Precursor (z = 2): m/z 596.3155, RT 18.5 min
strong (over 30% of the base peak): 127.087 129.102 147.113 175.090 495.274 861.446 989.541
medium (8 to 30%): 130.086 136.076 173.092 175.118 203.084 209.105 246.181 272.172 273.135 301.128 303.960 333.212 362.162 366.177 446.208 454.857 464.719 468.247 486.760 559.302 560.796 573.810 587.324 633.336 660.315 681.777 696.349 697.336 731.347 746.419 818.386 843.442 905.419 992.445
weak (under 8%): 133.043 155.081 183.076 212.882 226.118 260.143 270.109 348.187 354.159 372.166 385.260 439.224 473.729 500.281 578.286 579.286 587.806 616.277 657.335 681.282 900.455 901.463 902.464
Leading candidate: AMKDIHYSVK, 0.99
Modified residues: none | Molecular formula: C53H86N14O15S | Precursor mass error: +3.9 ppm | Intensity explained: 59% | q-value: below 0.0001
Fragment annotation:
129.102,y1-H2O
130.086,y1-NH3
136.076,Imm-Y
147.113,y1
175.090,a2
203.084,b2
246.181,y2
260.143,internal-MK
273.135,internal-HY-CO
301.128,internal-HY
333.212,y3
366.177,internal-DIH
446.208,b4
464.719,b8-H2O^2
473.729,b8^2
486.760,y8-NH3^2
495.274,y8^2
560.796,y9^2
587.806,precursor-NH3^2
633.336,y5
696.349,b6
746.419,y6
843.442,y7-H2O
861.446,y7
989.541,y8

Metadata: The sample was sourced from Homo sapiens. Recorded for this sample: run type: blank. The protein sample was treated with trypsin for digestion. Fragmentation by HCD; spectra measured on Q Exactive HF.